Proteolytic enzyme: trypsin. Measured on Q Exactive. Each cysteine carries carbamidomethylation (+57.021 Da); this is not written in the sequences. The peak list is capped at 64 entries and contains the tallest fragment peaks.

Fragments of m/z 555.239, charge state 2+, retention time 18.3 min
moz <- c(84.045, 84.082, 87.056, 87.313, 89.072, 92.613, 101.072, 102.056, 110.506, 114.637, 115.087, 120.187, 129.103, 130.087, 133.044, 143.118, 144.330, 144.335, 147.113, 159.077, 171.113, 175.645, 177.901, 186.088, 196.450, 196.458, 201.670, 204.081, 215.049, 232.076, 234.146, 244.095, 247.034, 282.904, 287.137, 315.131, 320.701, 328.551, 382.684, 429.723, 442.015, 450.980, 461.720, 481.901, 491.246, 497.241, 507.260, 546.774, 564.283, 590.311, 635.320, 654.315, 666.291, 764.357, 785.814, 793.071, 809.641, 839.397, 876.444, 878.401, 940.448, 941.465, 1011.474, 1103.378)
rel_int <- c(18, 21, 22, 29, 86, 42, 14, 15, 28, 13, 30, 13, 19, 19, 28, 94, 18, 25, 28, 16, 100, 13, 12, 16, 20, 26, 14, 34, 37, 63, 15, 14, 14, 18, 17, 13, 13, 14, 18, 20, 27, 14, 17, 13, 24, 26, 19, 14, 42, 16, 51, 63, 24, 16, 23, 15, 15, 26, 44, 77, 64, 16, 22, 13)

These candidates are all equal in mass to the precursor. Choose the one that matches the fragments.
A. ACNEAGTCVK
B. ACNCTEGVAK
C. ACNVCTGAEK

The answer is A. Match counts for b and y ions: 8 for A, 5 for B and 5 for C.

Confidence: high
Ions assigned:
84.045,imm(E-H2O)
84.082,imm(K-NH3)
87.056,imm(N)
102.056,imm(E)
129.103,y1-H2O
130.087,y1-NH3
133.044,imm(C(cam))
147.113,y1
204.081,a2
232.076,b2
315.131,internal-NEA
382.684,y7 2+
507.260,y4
564.283,y5
635.320,y6
764.357,y7
878.401,y8